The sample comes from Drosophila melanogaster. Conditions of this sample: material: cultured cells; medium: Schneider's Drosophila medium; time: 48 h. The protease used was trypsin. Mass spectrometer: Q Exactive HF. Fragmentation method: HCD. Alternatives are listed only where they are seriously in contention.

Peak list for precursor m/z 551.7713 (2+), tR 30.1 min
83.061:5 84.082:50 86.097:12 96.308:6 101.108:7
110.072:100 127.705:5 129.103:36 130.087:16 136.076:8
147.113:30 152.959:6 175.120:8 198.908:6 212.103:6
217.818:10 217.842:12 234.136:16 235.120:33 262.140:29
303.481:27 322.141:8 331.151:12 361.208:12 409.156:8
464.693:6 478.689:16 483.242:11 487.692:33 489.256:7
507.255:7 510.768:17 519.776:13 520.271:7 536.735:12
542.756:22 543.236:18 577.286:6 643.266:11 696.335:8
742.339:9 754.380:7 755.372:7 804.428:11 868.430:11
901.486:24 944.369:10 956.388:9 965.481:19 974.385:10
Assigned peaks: {"y1": 147.11, "y2": 262.14, "y3": 361.21, "y6": 754.38, "y7": 868.43, "y8": 965.48, "y8(2+)": 483.24, "b2": 235.12, "b5": 643.27, "b5(2+)": 322.14, "b6": 742.34, "y1-H2O": 129.10, "y1-NH3": 130.09, "y7-CH4SO": 804.43, "y8-CH4SO": 901.49, "b3-H2O": 331.15, "p-CH4SO(2+)": 519.78, "int(PN)": 212.10, "int(NFM(+15.99))": 409.16, "imm. K-NH3": 84.08, "imm. K": 101.11, "imm. H": 110.07}
Ranking:
  HPNFM(+15.99)VVDK [99%]
PTMs: oxidation on M5
Formula: C49H75N13O14S
Intensity explained: 60%
Backbone bonds with an ion: 7 of 8
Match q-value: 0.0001
Order taken from the database: F4-M5